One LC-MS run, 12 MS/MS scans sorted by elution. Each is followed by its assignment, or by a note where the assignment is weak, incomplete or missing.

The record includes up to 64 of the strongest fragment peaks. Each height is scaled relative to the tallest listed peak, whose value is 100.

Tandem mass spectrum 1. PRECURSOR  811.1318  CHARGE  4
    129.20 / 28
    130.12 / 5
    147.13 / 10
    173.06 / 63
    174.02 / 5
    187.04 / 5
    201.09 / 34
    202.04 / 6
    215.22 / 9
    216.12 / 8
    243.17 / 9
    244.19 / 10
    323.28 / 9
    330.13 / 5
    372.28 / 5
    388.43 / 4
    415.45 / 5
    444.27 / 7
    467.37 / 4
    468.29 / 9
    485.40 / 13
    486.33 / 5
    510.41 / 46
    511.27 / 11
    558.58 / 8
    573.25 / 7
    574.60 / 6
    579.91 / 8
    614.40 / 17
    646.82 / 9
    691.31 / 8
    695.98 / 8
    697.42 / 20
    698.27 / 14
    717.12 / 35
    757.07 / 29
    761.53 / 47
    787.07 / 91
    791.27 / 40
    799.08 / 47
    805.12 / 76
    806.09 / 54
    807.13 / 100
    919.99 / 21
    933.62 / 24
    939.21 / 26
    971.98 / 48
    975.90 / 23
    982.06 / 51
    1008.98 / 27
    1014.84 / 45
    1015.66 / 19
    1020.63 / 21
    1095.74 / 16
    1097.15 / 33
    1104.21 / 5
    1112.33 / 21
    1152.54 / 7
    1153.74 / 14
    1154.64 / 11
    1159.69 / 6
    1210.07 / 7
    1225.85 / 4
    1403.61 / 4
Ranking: no reliable match

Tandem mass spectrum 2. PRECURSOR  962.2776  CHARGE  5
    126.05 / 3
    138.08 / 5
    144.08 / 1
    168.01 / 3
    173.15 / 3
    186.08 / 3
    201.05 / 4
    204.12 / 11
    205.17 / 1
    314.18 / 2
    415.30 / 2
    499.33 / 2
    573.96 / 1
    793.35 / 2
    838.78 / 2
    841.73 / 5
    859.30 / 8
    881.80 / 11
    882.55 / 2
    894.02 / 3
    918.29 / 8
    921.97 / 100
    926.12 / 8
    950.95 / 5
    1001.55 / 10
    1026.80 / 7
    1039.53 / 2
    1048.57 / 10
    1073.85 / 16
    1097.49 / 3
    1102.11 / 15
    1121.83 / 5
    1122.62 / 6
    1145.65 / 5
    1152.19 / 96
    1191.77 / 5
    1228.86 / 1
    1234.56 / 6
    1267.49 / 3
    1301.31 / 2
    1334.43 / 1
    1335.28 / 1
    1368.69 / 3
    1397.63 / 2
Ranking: unknown

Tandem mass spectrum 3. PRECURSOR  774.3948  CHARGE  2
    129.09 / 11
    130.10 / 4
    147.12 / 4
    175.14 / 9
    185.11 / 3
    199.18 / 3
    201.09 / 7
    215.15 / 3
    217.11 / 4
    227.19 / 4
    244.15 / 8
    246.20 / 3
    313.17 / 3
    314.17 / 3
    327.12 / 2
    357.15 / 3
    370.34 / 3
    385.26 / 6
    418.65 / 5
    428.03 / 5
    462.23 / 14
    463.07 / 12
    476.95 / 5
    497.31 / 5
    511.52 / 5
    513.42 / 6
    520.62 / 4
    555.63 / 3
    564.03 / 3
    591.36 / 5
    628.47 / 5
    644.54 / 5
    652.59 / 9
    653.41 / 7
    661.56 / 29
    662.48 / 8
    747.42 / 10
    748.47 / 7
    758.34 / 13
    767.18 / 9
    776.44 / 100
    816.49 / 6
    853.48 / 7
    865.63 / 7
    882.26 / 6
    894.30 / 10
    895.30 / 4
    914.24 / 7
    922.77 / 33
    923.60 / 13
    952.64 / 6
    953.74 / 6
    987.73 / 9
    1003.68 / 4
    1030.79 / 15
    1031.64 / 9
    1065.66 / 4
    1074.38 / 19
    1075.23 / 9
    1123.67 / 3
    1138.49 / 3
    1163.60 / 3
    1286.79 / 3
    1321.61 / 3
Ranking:
  QIDRIMEKADSNK [65%]
  something else [35%]
Fragment ions: y1-H2O at 129.09, y1 at 147.12, y2-NH3 at 244.15, b3 at 357.15, b4 at 513.42, y8 at 922.77, y8 isotope at 923.60

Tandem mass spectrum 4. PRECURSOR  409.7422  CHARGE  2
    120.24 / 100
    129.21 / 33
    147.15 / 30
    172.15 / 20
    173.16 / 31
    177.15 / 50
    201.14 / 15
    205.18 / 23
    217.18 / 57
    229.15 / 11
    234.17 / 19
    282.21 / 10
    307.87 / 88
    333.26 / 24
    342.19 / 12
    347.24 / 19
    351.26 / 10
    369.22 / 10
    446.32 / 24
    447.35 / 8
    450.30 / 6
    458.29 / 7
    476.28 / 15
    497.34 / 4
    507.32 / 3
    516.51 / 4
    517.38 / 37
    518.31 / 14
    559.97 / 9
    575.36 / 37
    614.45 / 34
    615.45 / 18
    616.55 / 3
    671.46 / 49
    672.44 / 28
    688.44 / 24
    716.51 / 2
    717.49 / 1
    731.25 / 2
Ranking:
  FGPALSVK [90%]
Mods: none
Formula: C39H63N9O10
Error: +0.1 ppm
Bonds covered: 6 of 7
Fragment ions: y1-H2O at 129.21, y1 at 147.15, a2 at 177.15, b2 at 205.18, y2-NH3 at 229.15, y6(2+) at 307.87, y3 at 333.26, y4 at 446.32, y4 isotope at 447.35, a5 at 458.29, y5 at 517.38, y5 isotope at 518.31, y6 at 614.45, y6 isotope at 615.45, y7 at 671.46, b7 at 672.44

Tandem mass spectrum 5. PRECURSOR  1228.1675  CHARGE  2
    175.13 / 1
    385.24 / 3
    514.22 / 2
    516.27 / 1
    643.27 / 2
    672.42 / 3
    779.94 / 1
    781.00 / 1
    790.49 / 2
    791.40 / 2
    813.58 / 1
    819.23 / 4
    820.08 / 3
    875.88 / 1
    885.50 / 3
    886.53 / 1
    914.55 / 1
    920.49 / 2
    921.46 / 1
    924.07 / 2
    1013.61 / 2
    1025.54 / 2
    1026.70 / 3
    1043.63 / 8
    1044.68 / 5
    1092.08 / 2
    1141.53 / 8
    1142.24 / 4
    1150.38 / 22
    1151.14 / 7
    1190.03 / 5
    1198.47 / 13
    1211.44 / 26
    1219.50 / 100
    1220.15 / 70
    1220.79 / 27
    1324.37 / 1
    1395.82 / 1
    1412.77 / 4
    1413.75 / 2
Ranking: unidentified

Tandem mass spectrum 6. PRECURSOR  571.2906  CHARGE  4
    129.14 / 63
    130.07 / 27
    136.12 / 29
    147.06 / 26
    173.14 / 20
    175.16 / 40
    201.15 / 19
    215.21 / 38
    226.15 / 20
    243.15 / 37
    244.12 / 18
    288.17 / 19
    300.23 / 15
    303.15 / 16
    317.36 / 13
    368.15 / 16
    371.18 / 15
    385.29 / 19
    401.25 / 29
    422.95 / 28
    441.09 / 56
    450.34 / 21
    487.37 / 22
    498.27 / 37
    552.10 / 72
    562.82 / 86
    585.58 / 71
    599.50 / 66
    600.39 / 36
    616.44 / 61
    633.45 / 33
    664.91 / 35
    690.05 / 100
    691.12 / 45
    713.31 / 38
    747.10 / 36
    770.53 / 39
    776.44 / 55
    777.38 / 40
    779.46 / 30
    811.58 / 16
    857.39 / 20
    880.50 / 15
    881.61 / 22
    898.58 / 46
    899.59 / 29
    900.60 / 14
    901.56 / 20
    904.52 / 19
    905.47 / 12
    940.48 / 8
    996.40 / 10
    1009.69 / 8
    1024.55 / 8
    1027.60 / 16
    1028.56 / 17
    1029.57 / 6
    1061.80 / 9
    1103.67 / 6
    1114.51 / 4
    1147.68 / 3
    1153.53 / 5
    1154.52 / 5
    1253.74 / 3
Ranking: unassigned

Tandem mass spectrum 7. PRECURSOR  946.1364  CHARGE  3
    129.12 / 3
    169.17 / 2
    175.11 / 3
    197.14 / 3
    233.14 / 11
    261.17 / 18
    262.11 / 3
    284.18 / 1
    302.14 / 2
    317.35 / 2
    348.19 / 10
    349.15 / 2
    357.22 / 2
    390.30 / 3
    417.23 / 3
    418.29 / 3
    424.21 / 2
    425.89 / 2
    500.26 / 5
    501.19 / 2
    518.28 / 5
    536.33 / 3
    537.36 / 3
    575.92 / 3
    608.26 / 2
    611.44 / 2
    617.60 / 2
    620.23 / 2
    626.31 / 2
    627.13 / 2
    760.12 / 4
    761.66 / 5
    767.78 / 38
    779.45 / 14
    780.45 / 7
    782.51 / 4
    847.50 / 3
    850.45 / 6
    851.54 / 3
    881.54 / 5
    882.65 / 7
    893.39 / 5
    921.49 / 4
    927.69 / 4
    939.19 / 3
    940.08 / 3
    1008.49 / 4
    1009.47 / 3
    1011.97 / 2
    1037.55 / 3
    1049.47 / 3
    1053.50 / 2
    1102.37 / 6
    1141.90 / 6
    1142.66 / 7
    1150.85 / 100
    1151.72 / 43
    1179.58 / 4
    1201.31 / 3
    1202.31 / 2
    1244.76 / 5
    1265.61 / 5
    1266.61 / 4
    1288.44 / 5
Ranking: no peptide assigned

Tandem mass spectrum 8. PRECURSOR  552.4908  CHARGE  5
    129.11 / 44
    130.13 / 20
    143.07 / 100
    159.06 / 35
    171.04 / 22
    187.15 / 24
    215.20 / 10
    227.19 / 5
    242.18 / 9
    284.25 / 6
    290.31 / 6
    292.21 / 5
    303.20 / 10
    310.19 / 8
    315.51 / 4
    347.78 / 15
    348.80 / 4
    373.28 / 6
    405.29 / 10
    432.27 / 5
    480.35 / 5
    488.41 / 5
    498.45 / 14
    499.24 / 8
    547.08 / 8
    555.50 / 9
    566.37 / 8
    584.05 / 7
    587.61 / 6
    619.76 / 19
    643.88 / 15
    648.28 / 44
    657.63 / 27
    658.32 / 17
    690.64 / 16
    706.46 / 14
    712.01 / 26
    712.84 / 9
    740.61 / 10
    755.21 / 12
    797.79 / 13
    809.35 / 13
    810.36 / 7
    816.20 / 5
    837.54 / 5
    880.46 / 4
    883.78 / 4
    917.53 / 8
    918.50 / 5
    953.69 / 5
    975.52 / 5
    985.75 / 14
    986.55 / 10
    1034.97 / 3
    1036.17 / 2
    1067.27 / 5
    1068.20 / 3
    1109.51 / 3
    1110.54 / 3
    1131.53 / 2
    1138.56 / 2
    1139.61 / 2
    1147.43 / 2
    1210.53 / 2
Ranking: none found

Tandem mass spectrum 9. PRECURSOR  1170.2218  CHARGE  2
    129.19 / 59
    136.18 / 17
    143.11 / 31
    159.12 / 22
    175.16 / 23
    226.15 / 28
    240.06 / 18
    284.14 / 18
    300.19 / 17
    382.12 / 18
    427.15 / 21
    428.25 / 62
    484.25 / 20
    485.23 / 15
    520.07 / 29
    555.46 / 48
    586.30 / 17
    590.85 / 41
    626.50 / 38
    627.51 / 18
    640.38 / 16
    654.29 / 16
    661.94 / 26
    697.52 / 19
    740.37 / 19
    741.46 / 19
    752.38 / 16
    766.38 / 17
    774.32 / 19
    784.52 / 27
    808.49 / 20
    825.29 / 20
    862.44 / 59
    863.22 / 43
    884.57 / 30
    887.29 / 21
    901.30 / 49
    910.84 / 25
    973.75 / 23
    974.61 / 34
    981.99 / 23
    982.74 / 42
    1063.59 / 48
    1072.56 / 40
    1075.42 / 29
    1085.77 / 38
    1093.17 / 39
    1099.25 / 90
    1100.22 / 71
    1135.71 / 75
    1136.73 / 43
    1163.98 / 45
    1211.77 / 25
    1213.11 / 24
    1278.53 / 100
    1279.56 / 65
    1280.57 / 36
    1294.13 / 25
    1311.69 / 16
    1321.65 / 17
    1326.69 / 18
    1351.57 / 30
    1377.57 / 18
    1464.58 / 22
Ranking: no peptide assigned

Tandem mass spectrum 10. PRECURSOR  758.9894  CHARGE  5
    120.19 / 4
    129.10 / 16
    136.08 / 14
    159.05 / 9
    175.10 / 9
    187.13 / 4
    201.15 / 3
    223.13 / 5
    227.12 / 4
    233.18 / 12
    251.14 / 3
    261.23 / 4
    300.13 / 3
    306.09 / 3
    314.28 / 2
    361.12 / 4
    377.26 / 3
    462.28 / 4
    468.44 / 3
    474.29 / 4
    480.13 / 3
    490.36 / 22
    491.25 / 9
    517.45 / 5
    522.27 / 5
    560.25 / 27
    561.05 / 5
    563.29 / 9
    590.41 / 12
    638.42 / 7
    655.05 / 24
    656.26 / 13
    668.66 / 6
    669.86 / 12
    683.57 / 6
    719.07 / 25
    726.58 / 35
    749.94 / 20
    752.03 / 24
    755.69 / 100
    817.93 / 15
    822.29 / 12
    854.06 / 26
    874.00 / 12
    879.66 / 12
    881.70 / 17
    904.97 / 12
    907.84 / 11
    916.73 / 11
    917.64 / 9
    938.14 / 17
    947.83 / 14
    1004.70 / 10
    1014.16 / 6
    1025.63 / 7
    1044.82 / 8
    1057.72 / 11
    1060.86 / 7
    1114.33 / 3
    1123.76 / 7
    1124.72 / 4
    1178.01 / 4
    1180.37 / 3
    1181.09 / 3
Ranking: unidentified

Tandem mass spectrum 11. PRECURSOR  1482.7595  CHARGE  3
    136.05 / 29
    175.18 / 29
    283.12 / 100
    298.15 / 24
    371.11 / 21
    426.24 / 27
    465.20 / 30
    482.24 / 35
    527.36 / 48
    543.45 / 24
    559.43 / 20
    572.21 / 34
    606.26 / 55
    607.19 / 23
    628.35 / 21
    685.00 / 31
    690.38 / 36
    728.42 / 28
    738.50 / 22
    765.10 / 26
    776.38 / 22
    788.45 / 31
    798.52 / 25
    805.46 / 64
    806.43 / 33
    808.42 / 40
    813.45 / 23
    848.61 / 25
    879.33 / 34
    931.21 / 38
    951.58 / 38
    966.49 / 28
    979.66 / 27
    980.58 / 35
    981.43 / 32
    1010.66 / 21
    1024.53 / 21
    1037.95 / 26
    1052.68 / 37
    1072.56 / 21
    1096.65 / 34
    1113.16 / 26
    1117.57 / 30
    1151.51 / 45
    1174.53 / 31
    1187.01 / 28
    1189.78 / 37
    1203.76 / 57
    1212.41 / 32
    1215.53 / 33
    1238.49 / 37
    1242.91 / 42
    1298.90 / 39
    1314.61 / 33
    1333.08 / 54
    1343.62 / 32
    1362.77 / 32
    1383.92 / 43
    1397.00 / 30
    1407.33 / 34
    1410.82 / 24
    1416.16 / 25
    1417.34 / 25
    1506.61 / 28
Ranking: unidentified

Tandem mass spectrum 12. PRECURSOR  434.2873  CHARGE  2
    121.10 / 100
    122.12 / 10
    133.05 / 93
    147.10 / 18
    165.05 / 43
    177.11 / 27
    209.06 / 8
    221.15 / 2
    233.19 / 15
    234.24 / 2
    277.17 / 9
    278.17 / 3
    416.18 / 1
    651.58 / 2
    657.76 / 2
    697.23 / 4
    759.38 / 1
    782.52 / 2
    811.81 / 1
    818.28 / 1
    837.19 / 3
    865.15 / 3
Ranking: no reliable match

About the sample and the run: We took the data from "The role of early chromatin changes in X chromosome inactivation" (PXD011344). The sample was prepared from Mus musculus. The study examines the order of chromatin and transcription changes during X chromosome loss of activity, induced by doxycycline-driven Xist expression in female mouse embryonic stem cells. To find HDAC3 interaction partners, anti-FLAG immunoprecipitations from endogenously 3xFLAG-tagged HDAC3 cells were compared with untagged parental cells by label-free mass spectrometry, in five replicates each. Sample conditions: strain: TX1072 female embryonic stem cell line or derived clone; material: embryonic stem cell nuclear extract; extract: anti-FLAG immunoprecipitation, on-bead digest. The proteins had been digested by trypsin. Tandem mass spectra were obtained on Orbitrap Fusion by means of HCD fragmentation. Low-resolution MS/MS; allow 0.5 m/z on fragment masses.